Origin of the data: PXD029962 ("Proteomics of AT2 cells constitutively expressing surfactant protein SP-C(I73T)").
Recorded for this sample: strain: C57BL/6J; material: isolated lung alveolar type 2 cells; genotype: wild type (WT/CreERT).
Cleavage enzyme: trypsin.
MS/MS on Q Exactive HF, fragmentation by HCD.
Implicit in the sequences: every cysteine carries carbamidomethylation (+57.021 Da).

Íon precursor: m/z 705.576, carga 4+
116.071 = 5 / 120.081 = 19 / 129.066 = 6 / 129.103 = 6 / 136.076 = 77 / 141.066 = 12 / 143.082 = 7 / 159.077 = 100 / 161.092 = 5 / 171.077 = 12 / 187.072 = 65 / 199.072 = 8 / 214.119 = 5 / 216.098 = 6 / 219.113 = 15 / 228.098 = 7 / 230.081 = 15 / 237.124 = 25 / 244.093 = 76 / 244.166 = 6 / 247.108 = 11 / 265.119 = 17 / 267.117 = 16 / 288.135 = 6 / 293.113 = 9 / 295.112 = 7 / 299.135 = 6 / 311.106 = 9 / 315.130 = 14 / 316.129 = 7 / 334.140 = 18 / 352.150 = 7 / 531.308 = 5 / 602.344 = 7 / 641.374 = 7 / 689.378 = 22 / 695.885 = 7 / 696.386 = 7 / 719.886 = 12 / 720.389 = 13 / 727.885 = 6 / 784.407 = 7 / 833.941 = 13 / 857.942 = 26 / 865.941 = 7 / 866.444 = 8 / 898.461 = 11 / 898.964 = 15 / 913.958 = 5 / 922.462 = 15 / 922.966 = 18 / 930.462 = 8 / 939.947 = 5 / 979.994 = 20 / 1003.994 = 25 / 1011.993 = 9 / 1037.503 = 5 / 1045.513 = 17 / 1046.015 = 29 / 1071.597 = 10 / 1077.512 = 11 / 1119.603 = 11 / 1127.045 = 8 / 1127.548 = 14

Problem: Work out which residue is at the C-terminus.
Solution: K (lysine).

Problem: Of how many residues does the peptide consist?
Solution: Its length is 24 residues.

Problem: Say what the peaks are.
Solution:
m/z 244.17: y2+
m/z 531.31: y4+
m/z 602.34: y5+
m/z 689.38: y6+
m/z 1119.60: y10+
m/z 719.89: y12++
m/z 784.41: y13++
m/z 857.94: y14++
m/z 922.46: y15++
m/z 1003.99: y16++
m/z 1077.51: y17++
m/z 187.07: b2+
m/z 244.09: b3+
m/z 315.13: b4+
m/z 129.10: y1-H2O+
m/z 913.96: y15-NH3++
m/z 1045.51: y17-CH4SO++
m/z 159.08: a2+
m/z 216.10: a3+
m/z 129.07: internal-AG
m/z 237.12: internal-TY-CO
m/z 247.11: internal-TY-H2O
m/z 265.12: internal-TY
m/z 293.11: internal-YE
m/z 311.11: internal-YM[+15.9949]
m/z 334.14: internal-STY-H2O
m/z 352.15: internal-STY
m/z 120.08: immonium F
m/z 136.08: immonium Y
m/z 720.39: y12++ M+1
m/z 922.97: y15++ M+1
m/z 1046.02: y17-CH4SO++ M+1

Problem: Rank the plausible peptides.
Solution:
- DAGASTYM[+15.9949]YEFEYRPSFVSAMRPK (0.99)